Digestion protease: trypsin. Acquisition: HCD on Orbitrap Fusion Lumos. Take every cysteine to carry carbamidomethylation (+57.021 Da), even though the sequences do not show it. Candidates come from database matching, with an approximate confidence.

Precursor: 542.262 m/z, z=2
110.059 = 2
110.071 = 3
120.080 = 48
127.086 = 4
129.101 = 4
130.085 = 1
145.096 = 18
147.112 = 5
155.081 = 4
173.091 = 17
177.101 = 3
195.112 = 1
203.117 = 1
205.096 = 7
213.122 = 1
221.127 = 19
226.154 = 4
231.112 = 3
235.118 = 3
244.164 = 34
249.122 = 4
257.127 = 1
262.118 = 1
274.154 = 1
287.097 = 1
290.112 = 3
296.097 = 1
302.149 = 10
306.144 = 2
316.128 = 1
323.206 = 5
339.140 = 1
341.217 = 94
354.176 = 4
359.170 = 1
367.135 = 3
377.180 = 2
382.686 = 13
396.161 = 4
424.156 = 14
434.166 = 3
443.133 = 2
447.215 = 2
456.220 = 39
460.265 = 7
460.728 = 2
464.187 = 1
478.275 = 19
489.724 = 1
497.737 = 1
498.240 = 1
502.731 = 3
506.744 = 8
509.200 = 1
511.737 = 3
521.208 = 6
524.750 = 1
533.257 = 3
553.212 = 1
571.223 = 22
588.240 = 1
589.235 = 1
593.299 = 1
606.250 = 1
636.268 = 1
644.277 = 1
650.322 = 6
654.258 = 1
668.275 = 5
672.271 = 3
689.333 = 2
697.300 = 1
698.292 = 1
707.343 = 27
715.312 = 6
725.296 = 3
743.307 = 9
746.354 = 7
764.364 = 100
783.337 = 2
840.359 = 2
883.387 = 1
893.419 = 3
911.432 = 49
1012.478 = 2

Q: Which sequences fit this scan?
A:
  ATFGGGDHPPK	near certain

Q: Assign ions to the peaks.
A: 764.364 y8 | 341.217 y3 | 911.432 y9 | 120.080 imm(F) | 456.220 y9^2 | 244.164 y2 | 707.343 y7 | 221.127 internal-TF-CO | 478.275 y4 | 145.096 a2 | 173.091 b2 | 382.686 y8^2 | 302.149 b3-H2O | 743.307 b8 | 506.744 y10^2 | 746.354 y8-H2O | 460.265 y4-H2O | 205.096 internal-FG | 715.312 a8 | 650.322 y6 | 147.112 y1 | 323.206 y3-H2O | 249.122 internal-TF | 354.176 y7^2 | 129.101 y1-H2O | 155.081 b2-H2O | 226.154 y2-H2O | 725.296 b8-H2O | 893.419 y9-H2O | 235.118 internal-HP | 533.257 prec-H2O^2 | 177.101 internal-FG-CO | 367.135 internal-GGDH | 231.112 internal-TF-H2O | 110.071 imm(H) | 1012.478 y10 | 377.180 b4 | 689.333 y7-H2O | 447.215 y9-H2O^2 | 306.144 internal-TFG | 840.359 b9 | 262.118 internal-FGG | 588.240 b7-H2O | 359.170 b4-H2O | 593.299 y5 | 606.250 b7 | 287.097 internal-GGGD | 130.085 y1-NH3 | 498.240 y10-H2O^2 M+1 | 195.112 internal-PP | 497.737 y10-H2O^2

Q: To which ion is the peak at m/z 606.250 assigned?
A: At m/z 606.250: b7, corresponding to the first 7 residues (ATFGGGD), charge 1+.

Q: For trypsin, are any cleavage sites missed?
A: None.

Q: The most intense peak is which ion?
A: mz=764.364; ion=y8; description=the last 8 residues (GGGDHPPK), charge 1+